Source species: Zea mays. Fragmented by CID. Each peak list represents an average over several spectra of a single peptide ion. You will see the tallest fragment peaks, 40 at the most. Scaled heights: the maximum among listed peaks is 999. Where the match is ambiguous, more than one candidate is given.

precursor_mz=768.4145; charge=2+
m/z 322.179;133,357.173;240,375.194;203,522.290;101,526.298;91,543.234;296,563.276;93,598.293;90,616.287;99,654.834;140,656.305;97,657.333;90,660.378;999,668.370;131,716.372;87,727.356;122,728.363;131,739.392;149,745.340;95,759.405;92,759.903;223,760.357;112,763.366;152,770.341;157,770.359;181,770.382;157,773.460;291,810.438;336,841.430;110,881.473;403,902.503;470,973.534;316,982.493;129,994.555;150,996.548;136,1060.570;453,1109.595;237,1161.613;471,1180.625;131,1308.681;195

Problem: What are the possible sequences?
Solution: NLFTSAELPAGLFR, 0.99

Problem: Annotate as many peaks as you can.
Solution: 322.179 y2, 375.194 b3, 563.276 b5, 654.834 y12 2+, 660.378 y6, 745.340 b7-H2O, 759.405 precursor-H2O 2+, 759.903 precursor-NH3 2+, 763.366 b7, 773.460 y7, 902.503 y8, 973.534 y9, 1060.570 y10, 1161.613 y11, 1308.681 y12